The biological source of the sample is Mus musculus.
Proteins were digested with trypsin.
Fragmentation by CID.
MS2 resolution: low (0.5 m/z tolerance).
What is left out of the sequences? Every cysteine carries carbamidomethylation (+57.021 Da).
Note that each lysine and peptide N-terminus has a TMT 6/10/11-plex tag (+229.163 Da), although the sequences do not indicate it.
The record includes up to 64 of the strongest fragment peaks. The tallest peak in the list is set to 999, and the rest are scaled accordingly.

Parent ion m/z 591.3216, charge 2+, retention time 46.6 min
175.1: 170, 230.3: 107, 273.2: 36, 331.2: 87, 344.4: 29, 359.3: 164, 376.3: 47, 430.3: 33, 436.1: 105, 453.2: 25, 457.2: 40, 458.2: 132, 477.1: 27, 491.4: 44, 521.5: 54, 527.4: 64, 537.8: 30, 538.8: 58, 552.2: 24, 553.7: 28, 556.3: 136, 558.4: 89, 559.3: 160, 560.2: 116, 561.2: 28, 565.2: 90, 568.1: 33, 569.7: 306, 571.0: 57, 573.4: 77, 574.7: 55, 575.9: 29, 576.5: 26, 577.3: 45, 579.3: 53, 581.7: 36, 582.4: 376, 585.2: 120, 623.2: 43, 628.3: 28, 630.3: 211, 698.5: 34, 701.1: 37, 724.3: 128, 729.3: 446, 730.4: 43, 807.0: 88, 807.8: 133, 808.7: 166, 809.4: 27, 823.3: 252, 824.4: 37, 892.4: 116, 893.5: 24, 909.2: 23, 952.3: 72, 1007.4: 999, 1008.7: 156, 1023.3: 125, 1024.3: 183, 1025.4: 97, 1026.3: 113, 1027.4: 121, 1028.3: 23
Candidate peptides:
1. EVTAVYDR (very strong)
Mods: only the fixed ones
Chemical formula: C49[13C]4H85N12[15N]O17
Theoretical neutral mass: 1180.6291 Da
Precursor error: -0.4 ppm
Share of listed intensity explained: 52%
From protein: Pre-mRNA-processing factor 39 (Prpf39, Q8K2Z2)
Location: 222-229
Species: Mus musculus
Interpreted peaks:
m/z 1007.4: b7
m/z 729.3: b5
m/z 582.4: prec-18(2+)
m/z 823.3: y7
m/z 630.3: b4
m/z 175.1: y1
m/z 359.3: b1
m/z 559.3: b3
m/z 458.2: b2
m/z 724.3: y6
m/z 892.4: b6
m/z 436.1: y3-17
m/z 331.2: a1
m/z 730.4: b5 isotope
m/z 623.2: y5
m/z 824.4: y7 isotope
m/z 430.3: a2
m/z 453.2: y3
m/z 893.5: b6 isotope
m/z 552.2: y4